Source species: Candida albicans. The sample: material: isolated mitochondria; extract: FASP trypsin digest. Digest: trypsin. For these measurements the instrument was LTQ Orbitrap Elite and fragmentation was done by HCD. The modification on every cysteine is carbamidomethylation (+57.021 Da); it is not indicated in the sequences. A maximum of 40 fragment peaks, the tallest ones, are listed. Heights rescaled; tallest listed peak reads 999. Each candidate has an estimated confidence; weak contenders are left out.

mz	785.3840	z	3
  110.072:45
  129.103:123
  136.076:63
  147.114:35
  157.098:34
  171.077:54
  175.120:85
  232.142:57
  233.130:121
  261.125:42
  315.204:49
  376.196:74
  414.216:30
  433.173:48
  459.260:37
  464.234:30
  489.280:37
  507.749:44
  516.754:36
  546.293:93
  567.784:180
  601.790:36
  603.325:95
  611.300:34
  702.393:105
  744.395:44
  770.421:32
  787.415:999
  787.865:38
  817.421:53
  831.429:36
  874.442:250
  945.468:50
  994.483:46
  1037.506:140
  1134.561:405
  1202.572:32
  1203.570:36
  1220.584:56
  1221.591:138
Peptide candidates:
#1 KATSASPTSNSTSPYGDVNLSNR (99%)
Mods: none
Elemental formula: C96H156N30O39
Mass error: +6.6 ppm
Matched intensity: 61%
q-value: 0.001
Taxon: Candida albicans
Peptide ends: one end was not made by the enzyme
Fragment matches:
- y1 +R, 175.120
- y3 +SN, 376.196
- y4 +L, 489.280
- y5 +N, 603.325
- y6 +V, 702.393
- y7 +D, 817.421
- y8 +G, 874.442
- y9 +Y, 1037.506
- y10 +P, 1134.561
- y10^2, 567.784
- y11 +S, 1221.591
- y11^2, 611.300
- b5, 459.260
- b6 +S, 546.293
- b8 +PT, 744.395
- b9 +S, 831.429
- b10 +N, 945.468
- b11^2 +S, 516.754
- b13 +TS, 1220.584
- b10-18^2, 464.234
- b11-18^2, 507.749
- b13-18, 1202.572
- b13-18^2, 601.790
- PY-28 internal, 233.130
- PY internal, 261.125
- PYGD internal, 433.173
- imm(Y), 136.076
- b13-18 iso1, 1203.570